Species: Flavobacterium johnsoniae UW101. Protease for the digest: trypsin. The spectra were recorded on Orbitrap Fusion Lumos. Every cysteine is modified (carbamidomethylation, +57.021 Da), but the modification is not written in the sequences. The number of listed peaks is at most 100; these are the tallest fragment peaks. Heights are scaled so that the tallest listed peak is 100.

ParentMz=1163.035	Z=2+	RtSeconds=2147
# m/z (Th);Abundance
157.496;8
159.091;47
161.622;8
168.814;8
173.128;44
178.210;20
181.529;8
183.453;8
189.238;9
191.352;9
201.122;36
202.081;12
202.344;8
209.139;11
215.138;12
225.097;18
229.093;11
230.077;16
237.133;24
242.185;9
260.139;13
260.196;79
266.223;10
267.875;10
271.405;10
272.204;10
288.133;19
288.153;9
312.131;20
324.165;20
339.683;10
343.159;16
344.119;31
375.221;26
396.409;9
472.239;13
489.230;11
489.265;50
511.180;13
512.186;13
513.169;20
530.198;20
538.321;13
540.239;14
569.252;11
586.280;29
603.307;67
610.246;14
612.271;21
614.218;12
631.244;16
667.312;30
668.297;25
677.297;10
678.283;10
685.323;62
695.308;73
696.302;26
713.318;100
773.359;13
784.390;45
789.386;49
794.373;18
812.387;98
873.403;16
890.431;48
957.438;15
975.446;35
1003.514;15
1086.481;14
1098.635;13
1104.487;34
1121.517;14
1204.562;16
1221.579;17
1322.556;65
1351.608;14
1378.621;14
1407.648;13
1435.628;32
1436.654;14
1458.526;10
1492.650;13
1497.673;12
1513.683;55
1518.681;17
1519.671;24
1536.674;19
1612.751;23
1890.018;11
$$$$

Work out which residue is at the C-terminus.
Lysine (K)

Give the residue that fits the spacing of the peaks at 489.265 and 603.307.
A difference of 114.042 is observed; it matches asparagine (N), residue mass 114.043.

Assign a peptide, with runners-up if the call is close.
  SLSNSSHVYEW[Dioxidation]ITWNNDLK - 90%

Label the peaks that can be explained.
159.091 -> imm W; 173.128 -> a2; 201.122 -> b2; 202.081 -> int SN; 209.139 -> int HV-CO; 215.138 -> int IT; 225.097 -> int SH; 229.093 -> int NN; 230.077 -> int ND; 237.133 -> int HV; 242.185 -> y2-H2O; 260.139 -> int TW-CO; 260.196 -> y2; 288.133 -> int TW; 288.153 -> b3; 312.131 -> int SSH; 324.165 -> int SHV; 343.159 -> int NDL; 344.119 -> int NND; 375.221 -> y3; 472.239 -> y4-NH3; 489.230 -> b5; 489.265 -> y4; 511.180 -> int YEW[Dioxidation]; 530.198 -> int WNND; 586.280 -> y5-NH3; 603.307 -> y5; 610.246 -> int VYEW[Dioxidation]; 685.323 -> a7; 695.308 -> b7-H2O; 713.318 -> b7; 784.390 -> a8; 789.386 -> y6; 794.373 -> b8-H2O; 812.387 -> b8; 873.403 -> y7-NH3; 890.431 -> y7; 957.438 -> b9-H2O; 975.446 -> b9; 1003.514 -> y8; 1086.481 -> b10-H2O; 1104.487 -> b10; 1204.562 -> y9-NH3; 1221.579 -> y9; 1322.556 -> b11; 1407.648 -> a12; 1435.628 -> b12; 1513.683 -> y11; 1518.681 -> b13-H2O; 1519.671 -> b13-NH3; 1536.674 -> b13; 1612.751 -> y12